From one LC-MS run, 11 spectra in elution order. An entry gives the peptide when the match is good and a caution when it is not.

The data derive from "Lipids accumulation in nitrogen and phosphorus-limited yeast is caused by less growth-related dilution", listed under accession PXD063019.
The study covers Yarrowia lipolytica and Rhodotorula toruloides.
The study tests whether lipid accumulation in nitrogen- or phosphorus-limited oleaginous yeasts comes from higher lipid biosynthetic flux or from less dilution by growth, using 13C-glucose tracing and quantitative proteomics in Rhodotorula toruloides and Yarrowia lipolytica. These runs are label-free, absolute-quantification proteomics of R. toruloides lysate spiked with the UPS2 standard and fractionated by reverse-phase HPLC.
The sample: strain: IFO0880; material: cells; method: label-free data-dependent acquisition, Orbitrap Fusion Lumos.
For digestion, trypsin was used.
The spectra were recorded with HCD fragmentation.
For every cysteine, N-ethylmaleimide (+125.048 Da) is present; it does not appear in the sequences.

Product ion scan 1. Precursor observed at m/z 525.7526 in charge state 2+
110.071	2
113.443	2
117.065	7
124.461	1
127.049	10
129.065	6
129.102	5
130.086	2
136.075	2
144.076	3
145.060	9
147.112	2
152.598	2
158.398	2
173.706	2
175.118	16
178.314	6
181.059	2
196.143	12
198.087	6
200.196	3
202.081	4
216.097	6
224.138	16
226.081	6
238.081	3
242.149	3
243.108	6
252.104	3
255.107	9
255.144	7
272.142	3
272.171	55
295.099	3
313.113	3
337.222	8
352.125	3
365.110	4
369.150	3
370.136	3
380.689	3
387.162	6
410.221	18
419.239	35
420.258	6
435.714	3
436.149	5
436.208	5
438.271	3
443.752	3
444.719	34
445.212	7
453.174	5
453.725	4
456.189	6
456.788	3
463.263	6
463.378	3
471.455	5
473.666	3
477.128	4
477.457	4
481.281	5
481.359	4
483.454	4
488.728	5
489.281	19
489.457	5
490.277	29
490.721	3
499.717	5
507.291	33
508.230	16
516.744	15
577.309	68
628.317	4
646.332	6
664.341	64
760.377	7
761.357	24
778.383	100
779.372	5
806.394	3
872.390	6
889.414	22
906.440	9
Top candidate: GSQNSSAFPR
Match confidence: firm, 99%
Formula: C43H67N15O16
Cleavages seen: 8 of 9
Assignments: y7 778.38; y5 577.31; y6 664.34; y2 272.17; y3 419.24; y8-H2O++ 444.72; y4 490.28; y7-NH3 761.36; y8-NH3 889.41; y1 175.12; prec-H2O++ 516.74; b2-H2O 127.05; y8 906.44; b2 145.06; b3-H2O 255.11; y7-H2O 760.38; a2 117.07; y2-NH3 255.14; y8-NH3++ 445.21; b4 387.16; SQ-H2O internal 198.09; QN internal 243.11; SQ internal 216.10; y6-H2O 646.33; y9-NH3++ 488.73; NS internal 202.08; y8++ 453.73; y7-H2O++ 380.69; b4-H2O 369.15; b4-NH3 370.14

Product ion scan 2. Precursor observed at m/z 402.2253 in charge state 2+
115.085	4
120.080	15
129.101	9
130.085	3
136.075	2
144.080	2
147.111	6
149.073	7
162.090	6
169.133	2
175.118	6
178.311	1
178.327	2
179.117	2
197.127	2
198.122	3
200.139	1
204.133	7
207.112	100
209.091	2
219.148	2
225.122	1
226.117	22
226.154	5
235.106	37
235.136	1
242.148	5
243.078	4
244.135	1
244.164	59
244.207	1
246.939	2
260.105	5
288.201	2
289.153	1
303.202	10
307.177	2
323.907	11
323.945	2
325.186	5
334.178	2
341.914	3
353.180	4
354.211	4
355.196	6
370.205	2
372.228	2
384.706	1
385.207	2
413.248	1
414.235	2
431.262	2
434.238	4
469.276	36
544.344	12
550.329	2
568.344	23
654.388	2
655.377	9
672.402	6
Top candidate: MQLQVGK
Match confidence: good, 90%
Formula: C34H62N10O10S
Cleavages seen: 6 of 6
Assignments: y5 544.34; y3 303.20; y6-NH3 655.38; y1-H2O 129.10; y2 204.13; y1 147.11; y6 672.40; b2 260.11; b2-NH3 243.08; y1-NH3 130.09; y4 431.26; y4-NH3 414.24; y4-H2O 413.25

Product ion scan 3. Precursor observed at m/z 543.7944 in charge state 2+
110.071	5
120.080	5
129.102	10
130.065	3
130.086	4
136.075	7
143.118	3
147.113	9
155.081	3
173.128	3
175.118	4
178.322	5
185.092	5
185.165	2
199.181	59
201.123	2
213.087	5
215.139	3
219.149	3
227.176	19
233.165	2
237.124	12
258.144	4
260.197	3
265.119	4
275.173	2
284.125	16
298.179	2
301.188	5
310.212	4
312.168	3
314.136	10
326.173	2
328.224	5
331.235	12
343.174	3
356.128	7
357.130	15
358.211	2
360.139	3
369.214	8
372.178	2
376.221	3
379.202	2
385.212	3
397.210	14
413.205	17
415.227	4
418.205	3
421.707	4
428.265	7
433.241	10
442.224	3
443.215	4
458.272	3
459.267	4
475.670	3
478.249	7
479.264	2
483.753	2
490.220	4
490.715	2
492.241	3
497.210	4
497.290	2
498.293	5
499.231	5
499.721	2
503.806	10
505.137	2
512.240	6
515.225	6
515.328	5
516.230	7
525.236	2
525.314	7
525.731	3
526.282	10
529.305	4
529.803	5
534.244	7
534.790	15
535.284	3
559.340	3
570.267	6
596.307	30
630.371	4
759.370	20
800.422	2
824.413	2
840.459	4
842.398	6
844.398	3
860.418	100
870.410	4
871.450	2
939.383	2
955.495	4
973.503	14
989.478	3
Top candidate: LLTYYGTQK
Match confidence: firm, 99%
Formula: C51H79N11O15
Cleavages seen: 8 of 8
Assignments: y7 860.42; a2 199.18; y5 596.31; y6 759.37; b2 227.18; prec-H2O++ 534.79; y8 973.50; TY-CO internal 237.12; y1-H2O 129.10; y4 433.24; y1 147.11; y8-H2O++ 478.25; imm(Y) 136.08; b3 328.22; y8-H2O 955.50; y1-NH3 130.09; y4-H2O 415.23; TY internal 265.12; y2-NH3 258.14; b3-H2O 310.21; y7-H2O++ 421.71; prec-NH3++ 535.28; LT internal 215.14; y3 376.22; y2 275.17; y3-H2O 358.21

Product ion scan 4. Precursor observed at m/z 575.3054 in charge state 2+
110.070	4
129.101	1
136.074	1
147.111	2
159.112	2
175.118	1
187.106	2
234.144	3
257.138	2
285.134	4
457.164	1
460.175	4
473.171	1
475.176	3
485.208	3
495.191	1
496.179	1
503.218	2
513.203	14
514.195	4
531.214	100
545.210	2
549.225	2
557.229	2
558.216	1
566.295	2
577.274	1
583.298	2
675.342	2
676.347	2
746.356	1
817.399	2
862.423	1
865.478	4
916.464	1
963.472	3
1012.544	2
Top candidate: HFLNAYAVSK
Match confidence: firm, 99%
Formula: C54H80N14O14
Cleavages seen: 7 of 9
Assignments: imm(H) 110.07; y8 865.48; b2 285.13; y2 234.14; a2 257.14; y9 1012.54; b7 817.40; y1 147.11; prec-H2O++ 566.30; b5 583.30; imm(Y) 136.07; y1-H2O 129.10; b8 916.46; b6 746.36

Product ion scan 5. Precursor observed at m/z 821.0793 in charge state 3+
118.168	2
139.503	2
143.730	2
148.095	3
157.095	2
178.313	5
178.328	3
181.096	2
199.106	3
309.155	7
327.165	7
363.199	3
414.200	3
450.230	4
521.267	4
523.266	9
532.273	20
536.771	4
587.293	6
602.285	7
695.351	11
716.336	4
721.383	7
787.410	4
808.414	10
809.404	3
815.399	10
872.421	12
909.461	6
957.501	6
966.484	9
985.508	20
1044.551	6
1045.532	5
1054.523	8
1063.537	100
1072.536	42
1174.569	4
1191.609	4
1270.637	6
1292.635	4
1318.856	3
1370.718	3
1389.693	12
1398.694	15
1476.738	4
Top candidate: TRQTDNVGLSPTQPGTSSLASSTR
Match confidence: firm, 99%
Formula: C99H169N33O40
Cleavages seen: 16 of 23
Assignments: y11 1063.54; b10 1072.54; b9 985.51; y11++ 532.27; b13 1398.69; b8 872.42; y14 1389.69; y14++ 695.35; y8 808.41; b7 815.40; y10 966.48; y11-H2O++ 523.27; b10-H2O 1054.52; PTQ internal 327.17; y7 721.38; PTQ-H2O internal 309.16; b5 602.29; y12-H2O++ 587.29; y9 909.46; b12 1270.64; y11-H2O 1045.53; y15 1476.74; y12-NH3 1174.57; y13 1292.64; y5 521.27; b10++ 536.77; b6 716.34; a7 787.41; y4 450.23; y3 363.20; PT internal 199.11; SPTQ internal 414.20; PT-H2O internal 181.10

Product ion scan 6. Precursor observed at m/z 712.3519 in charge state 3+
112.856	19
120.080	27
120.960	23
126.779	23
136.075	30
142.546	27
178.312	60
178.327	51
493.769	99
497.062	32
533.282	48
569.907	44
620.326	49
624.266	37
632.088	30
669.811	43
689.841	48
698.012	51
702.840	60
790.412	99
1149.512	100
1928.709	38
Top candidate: VRYNPTTSDDPVMQELAAK
Match confidence: tentative, 60%
Runners-up: something unlisted [tentative, 40%]
Assignments: b10 1149.51; y9++ 493.77; y7 790.41; y13++ 702.84; b4 533.28; imm(Y) 136.08; b2-NH3++ 120.08

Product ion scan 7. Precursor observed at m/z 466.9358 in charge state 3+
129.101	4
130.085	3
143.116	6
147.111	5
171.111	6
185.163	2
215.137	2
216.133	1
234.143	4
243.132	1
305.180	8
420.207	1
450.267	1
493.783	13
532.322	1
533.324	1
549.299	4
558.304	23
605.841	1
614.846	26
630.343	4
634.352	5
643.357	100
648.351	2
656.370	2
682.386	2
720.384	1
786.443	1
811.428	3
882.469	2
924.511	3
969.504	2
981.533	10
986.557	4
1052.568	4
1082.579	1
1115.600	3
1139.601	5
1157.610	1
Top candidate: LGLESLRPLDASK
Match confidence: firm, 99%
Formula: C61H107N17O20
Cleavages seen: 11 of 12
Assignments: y12++ 643.36; y11++ 614.85; y10++ 558.30; y9++ 493.78; y3 305.18; a2 143.12; b2 171.11; y12-H2O++ 634.35; y1 147.11; y2 234.14; y6 630.34; y10-H2O++ 549.30; y1-H2O 129.10; y9 986.56; y10 1115.60; y1-NH3 130.09; LE-CO internal 215.14; y11-H2O++ 605.84; y2-H2O 216.13; LE internal 243.13; y8++ 450.27; y4 420.21; y7 786.44

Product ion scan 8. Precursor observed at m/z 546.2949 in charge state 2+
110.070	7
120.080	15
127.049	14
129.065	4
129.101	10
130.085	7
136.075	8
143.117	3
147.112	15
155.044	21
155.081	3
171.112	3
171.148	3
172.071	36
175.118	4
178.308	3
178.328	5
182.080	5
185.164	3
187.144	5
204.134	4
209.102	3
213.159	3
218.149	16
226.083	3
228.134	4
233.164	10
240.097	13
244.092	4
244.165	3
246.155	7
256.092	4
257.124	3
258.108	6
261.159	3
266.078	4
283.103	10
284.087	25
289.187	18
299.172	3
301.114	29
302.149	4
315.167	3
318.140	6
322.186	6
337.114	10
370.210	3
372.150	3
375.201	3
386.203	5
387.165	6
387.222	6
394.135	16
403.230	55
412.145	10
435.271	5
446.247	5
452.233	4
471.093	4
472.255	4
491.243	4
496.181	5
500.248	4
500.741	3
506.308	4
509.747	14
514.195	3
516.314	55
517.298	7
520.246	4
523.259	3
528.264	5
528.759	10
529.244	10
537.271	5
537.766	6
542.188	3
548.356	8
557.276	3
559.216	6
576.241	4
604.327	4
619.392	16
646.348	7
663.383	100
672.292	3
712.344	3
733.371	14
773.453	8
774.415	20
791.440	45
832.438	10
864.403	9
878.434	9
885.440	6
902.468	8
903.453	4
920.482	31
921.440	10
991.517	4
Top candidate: KGDGAFELVR
Match confidence: good, 85%
Runners-up: something unlisted [speculative, 15%]
Formula: C48H78N14O15
Cleavages seen: 4 of 9
Assignments: y5 663.38; y4 516.31; y7 791.44; GDGA internal 301.11; y7-NH3 774.42; imm(F) 120.08; y5-NH3 646.35; y7-H2O++ 387.22; y1 175.12; DGA internal 244.09

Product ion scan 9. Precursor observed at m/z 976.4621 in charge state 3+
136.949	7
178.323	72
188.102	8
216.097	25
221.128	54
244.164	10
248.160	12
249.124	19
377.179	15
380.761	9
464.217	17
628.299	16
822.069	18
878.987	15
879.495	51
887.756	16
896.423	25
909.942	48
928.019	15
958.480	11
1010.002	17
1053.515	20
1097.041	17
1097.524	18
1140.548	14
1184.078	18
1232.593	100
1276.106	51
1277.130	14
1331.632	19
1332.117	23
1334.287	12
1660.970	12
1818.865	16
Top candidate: TFQSPSSSSSLPSDLGSSDLDRDALETK
Match confidence: good, 90%
Formula: C121H195N33O51
Cleavages seen: 11 of 27
Assignments: y24++ 1232.59; a2 221.13; b25++ 1276.11; y17++ 909.94; QS internal 216.10; b26-NH3++ 1332.12; y20++ 1053.52; b2 249.12; y12-H2O 1331.63; y23++ 1184.08; b4 464.22; y21++ 1097.04; y19++ 1010.00; y17 1818.87; b3 377.18; y22++ 1140.55; y2 248.16; QS-CO internal 188.10

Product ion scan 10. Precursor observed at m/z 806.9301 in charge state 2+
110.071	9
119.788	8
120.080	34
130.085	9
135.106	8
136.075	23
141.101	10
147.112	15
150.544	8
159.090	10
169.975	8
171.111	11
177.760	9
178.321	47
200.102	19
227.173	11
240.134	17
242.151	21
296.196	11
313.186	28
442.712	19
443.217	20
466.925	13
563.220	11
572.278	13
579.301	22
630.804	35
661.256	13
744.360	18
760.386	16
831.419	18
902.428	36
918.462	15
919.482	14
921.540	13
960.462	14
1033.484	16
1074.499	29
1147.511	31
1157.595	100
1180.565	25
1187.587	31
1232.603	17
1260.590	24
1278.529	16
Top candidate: AVAALLNEAEQEVQK
Match confidence: firm, 99%
Formula: C69H117N19O25
Cleavages seen: 9 of 14
Assignments: y10 1187.59; y9 1074.50; b4 313.19; b3 242.15; y7 831.42; y6 760.39; y1 147.11; y8 960.46; b2 171.11; y1-NH3 130.09

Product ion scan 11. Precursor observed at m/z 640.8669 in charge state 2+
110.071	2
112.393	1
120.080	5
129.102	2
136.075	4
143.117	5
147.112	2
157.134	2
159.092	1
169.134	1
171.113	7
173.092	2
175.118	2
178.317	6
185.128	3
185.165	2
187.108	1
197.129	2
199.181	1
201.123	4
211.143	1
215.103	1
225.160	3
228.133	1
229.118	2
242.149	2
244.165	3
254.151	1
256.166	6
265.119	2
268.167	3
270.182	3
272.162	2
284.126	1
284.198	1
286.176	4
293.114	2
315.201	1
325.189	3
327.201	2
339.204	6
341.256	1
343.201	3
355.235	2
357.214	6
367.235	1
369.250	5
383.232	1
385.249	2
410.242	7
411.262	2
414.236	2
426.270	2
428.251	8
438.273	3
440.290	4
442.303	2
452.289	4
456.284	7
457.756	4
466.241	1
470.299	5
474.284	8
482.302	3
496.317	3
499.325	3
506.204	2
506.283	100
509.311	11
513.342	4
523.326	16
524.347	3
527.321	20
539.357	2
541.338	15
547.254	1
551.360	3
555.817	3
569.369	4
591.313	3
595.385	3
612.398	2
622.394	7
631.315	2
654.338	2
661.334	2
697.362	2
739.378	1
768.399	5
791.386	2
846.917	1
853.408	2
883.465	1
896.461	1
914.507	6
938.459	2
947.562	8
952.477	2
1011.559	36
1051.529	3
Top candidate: GLVPPLM[+15.9949]LEAPK
Match confidence: good, 90%
Formula: C59H101N13O16S
Cleavages seen: 6 of 11
Assignments: y9++ 506.28; y9 1011.56; y9-CH4SO 947.56; y9-CH4SO++ 474.28; b2 171.11; y8 914.51; a2 143.12; y8++ 457.76; y2 244.17; b3 270.18; y10++ 555.82; y1-H2O 129.10; PPLM[+15.9949]LE internal 697.36; y1 147.11; b4 367.24; y3 315.20